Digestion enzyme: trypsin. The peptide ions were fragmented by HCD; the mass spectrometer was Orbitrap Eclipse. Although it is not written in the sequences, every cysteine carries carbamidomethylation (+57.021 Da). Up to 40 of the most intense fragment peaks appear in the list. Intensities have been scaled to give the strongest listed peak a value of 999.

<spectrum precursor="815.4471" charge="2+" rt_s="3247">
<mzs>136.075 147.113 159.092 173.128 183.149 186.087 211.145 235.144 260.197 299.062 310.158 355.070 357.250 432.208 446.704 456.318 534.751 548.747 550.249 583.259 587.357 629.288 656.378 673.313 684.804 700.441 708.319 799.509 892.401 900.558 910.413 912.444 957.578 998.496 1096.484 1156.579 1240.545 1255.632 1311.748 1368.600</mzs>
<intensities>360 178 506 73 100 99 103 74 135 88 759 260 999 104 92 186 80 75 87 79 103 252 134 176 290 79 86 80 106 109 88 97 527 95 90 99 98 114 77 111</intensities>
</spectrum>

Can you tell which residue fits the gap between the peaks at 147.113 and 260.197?
The interval measures 113.084 and matches leucine or isoleucine (L/I), residue mass 113.084.

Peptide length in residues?
Residues: 14.

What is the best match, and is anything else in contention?
* GGGFK[Biotin]GTVIMVPLK	highly likely

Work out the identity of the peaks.
147.113 y1; 183.149 internal PL-CO; 211.145 internal PL; 260.197 y2; 357.250 y3; 456.318 y4; 587.357 y5; 656.378 y10++; 673.313 b5; 700.441 y6; 799.509 y7; 900.558 y8; 912.444 b8-H2O; 957.578 y9; 1255.632 b11-H2O; 1311.748 y10

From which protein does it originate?
Myosin heavy chain 95F (jar, Q01989), residues 399 to 412.